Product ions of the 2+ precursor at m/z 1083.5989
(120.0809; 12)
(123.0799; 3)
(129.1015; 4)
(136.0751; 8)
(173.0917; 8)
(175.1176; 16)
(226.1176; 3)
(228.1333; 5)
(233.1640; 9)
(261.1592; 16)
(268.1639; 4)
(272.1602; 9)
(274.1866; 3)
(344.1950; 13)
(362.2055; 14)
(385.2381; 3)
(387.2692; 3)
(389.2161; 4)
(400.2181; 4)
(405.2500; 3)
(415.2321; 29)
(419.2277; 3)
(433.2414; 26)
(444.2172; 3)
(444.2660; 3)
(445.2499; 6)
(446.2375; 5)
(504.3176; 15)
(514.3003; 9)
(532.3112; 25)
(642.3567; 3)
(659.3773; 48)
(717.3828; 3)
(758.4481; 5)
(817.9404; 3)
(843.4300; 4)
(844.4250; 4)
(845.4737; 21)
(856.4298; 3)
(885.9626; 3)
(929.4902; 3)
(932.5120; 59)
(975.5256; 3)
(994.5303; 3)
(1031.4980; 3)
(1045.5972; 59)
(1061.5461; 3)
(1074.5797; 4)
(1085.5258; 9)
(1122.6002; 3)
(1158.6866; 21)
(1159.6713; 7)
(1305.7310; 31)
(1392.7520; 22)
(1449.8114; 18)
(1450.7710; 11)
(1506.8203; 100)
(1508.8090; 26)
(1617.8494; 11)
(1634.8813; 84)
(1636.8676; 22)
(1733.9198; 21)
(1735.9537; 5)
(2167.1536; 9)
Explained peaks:
y1: 175.1176
y2: 274.1866
y3: 387.2692
y6: 659.3773
y7: 758.4481
y8: 845.4737
y9: 932.5120
y10: 1045.5972
y11: 1158.6866
y12: 1305.7310
y14: 1449.8114
y15: 1506.8203
y16: 1634.8813
y16²⁺: 817.9404
y17: 1733.9198
b2: 261.1592
b3: 362.2055
b4: 433.2414
b5: 532.3112
b7: 717.3828
y16-NH3: 1617.8494
b3-H2O: 344.1950
b4-H2O: 415.2321
b5-H2O: 514.3003
b6-H2O: 642.3567
b9-H2O: 843.4300
b9-NH3: 844.4250
a2: 233.1640
a4: 405.2500
a5: 504.3176
parent-H2O²⁺: 1074.5797
int(TA): 173.0917
int(VQ): 228.1333
int(TAV): 272.1602
int(TAVQ): 400.2181
immonium F: 120.0809
Putative IDs:
- FLTAVQGGSFILSSVGSQLVR - 0.99
Modifications: none; Monoisotopic mass: 2165.1845 Da; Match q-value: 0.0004; Precursor neutral mass: 2165.183 Da

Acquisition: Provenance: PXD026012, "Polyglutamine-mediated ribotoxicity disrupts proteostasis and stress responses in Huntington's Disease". The study covers Homo sapiens and Mus musculus. Sample conditions: method: HCD, Orbitrap MS/MS peak list (MaxQuant). Protein digestion was performed with trypsin. Peaks come from MaxQuant's processed lists, in which most multiply charged fragments are given as 1+.